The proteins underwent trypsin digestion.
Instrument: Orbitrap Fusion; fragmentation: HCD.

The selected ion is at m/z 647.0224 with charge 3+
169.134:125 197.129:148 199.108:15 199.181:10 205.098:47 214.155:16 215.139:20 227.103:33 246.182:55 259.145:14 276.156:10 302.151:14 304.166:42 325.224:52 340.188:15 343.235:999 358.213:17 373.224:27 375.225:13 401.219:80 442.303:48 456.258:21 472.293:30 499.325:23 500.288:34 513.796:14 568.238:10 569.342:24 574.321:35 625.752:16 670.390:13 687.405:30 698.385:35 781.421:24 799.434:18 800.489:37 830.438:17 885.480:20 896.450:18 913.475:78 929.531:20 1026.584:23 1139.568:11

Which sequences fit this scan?
VRAELETNPELLAQVEK 0.99

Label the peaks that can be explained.
y2+ 276.156, y3+ 375.225, b4+ 456.258, y9++ 513.796, b5+ 569.342, y5+ 574.321, a6+ 670.390, y6+ 687.405, b6+ 698.385, b7-H2O+ 781.421, b7+ 799.434, y7+ 800.489, a8+ 885.480, b8-NH3+ 896.450, b8+ 913.475, y8+ 929.531, y9+ 1026.584, b10+ 1139.568